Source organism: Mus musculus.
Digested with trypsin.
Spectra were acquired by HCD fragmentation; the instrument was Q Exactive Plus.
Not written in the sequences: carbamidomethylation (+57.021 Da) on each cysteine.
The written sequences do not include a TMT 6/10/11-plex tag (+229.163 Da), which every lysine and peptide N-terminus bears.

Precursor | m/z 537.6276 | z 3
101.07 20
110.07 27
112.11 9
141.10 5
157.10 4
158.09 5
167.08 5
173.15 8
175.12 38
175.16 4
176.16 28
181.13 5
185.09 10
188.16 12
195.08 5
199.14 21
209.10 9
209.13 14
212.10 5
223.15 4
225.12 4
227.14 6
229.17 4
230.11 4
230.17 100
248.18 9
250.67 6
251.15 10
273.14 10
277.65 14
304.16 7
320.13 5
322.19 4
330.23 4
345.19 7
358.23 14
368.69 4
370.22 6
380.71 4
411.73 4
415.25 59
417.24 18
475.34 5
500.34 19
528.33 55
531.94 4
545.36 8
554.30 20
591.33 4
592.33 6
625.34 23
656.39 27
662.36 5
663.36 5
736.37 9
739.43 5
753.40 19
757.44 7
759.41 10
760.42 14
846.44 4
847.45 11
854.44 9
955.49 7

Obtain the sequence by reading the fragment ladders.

Taking the precursor at m/z 537.6276 with its charge of 3+, we get a neutral mass of 1609.861 Da.

The y ladder begins at 19.018 (water plus a proton) and is read from the C-terminus:
y1 175.12: +156.10 = R
y2 304.16: +129.04 = E
y3 417.24: +113.08 = L/I
y4 554.30: +137.06 = H
y5 625.34: +71.04 = A
y6 753.40: +128.06 = Q
y7 854.44: +101.04 = T
y8 955.49: +101.05 = T
Last y ion to whole peptide (MH+): 655.38 = a gap (residues unknown)

With a proton (1.007) as the starting point, the b ladder from the N-terminus reads:
b1 358.23: +357.22 = Q with the terminal +229.16
b2 415.25: +57.02 = G
b3 528.33: +113.08 = L/I
b4 656.39: +128.06 = Q
b5 757.44: +101.05 = T

For the matched peptide, QGLQTTQAHLER, the calculated mass is 1609.874 Da. The steps do not tell L from I, so the letters chosen there are not shown by the ladders.

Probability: 99%
Explained peaks: {"175.12": "y1", "304.16": "y2", "417.24": "y3", "209.13": "y3++", "554.30": "y4", "277.65": "y4++", "625.34": "y5", "753.40": "y6", "854.44": "y7", "955.49": "y8", "358.23": "b1", "415.25": "b2", "528.33": "b3", "656.39": "b4", "757.44": "b5", "158.09": "y1-NH3", "736.37": "y6-NH3", "368.69": "y6-NH3++", "739.43": "b5-H2O", "330.23": "a1", "500.34": "a3", "209.10": "int(AH)", "212.10": "int(QT-H2O)", "223.15": "int(HL-CO)", "230.11": "int(QT)", "251.15": "int(HL)", "322.19": "int(AHL)", "101.07": "immonium Q", "110.07": "immonium H", "230.17": "cleaved tag"}